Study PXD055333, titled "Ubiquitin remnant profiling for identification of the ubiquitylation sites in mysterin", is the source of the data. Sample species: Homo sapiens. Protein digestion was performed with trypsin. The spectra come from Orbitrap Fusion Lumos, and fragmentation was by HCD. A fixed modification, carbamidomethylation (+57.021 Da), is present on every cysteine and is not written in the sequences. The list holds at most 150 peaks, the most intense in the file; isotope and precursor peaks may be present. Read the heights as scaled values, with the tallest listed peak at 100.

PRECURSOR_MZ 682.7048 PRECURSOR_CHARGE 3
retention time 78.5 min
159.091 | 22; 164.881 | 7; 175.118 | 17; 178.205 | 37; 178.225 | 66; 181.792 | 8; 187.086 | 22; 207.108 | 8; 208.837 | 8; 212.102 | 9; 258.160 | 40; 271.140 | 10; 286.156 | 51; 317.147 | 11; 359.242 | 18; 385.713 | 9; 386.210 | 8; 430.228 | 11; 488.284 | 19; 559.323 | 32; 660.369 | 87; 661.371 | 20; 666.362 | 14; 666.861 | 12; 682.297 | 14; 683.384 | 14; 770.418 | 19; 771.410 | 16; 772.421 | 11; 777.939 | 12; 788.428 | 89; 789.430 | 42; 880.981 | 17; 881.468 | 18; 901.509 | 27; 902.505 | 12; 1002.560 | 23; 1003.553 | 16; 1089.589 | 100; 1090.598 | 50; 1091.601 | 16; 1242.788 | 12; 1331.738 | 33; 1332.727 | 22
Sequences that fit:
  VWTSQLK(+114.04)STIQTAEALR (99%)
Modified residues: a diglycine remnant of ubiquitin on K7 | Formula: C89H148N26O29 | Monoisotopic mass: 2045.0906 Da | Mass error: +1.0 ppm | Protein match: 6-phosphofructo-2-kinase/fructose-2,6-bisphosphatase 3 (PFKFB3, Q16875) | Location: 296-312 | Species: Homo sapiens | Order not shown by the fragments: V1-W2, T3-L6, A15-L16
Fragment matches:
- immonium W, 159.091
- y1, 175.118
- a2, 258.160
- b2, 286.156
- int(TSQ), 317.147
- y3, 359.242
- y7-H2O 2+, 385.713
- y7-NH3 2+, 386.210
- int(TSQL), 430.228
- y4, 488.284
- y5, 559.323
- y6, 660.369
- y6 isotope, 661.371
- y11 2+, 666.362
- y11 2+ isotope, 666.861
- y7-H2O, 770.418
- y7-NH3, 771.410
- y7-NH3 isotope, 772.421
- y13-H2O 2+, 777.939
- y7, 788.428
- y7 isotope, 789.430
- y15 2+, 880.981
- y8, 901.509
- y8 isotope, 902.505
- y9, 1002.560
- y10, 1089.589
- y10 isotope, 1090.598
- y10 2nd isotope, 1091.601
- y11, 1331.738